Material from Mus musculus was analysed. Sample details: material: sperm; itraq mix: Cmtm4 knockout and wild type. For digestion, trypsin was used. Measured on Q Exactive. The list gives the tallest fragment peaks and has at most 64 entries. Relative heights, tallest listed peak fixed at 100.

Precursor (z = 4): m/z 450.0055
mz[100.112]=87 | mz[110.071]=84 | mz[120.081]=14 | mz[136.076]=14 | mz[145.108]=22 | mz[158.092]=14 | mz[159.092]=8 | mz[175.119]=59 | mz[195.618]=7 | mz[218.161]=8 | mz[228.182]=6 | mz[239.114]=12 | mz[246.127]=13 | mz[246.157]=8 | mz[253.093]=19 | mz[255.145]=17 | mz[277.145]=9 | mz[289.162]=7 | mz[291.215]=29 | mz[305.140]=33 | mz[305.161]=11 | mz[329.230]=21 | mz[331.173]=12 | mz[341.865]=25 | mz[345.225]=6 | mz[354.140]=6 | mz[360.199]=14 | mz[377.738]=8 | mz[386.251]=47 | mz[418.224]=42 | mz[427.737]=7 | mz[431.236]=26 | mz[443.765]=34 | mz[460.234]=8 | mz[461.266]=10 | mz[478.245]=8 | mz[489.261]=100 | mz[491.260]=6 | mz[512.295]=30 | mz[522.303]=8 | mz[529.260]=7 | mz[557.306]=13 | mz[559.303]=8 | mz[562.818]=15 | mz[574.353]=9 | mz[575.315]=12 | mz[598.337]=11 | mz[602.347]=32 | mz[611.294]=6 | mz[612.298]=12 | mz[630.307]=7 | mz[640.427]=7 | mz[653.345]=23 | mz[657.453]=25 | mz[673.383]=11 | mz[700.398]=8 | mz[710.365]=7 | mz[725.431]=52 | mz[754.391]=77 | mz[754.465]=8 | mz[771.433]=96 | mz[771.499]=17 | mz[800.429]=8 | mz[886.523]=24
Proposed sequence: [iTRAQ4plex]-C[Carbamidomethyl]LALATHDNPLK[iTRAQ4plex]R
Match probability: 99%
PTMs: an iTRAQ 4-plex tag on the N-terminus, carbamidomethylation on C1 and an iTRAQ 4-plex tag on K12; Elemental formula: C72[13C]6H133N23[15N]2O21S; Calculated monoisotopic mass: 1795.9971 Da; Explained intensity: 53%; Protein: Sarcoplasmic/endoplasmic reticulum calcium ATPase 2 (Atp2a2, O55143); Protein positions: 560-572; Protein's organism: Mus musculus; Precursor neutral mass: 1795.993 Da; Order taken from the database: P10-K12
Peak labels: y1 175.119; y4 657.453; y4^2 329.230; y5 771.499; y5^2 386.251; y6 886.523; y6^2 443.765; y7^2 512.295; y7^3 341.865; y8^2 562.818; y9^2 598.337; b1 305.140; b2 418.224; b3 489.261; b4 602.347; b5 673.383; y1-17 158.092; y4-17 640.427; y5-17 754.465; y5-17^2 377.738; a1 277.145; a3 461.266; a4 574.353; internal TH 239.114; internal HD 253.093; internal THD 354.140; imm H 110.071; whole tag 145.108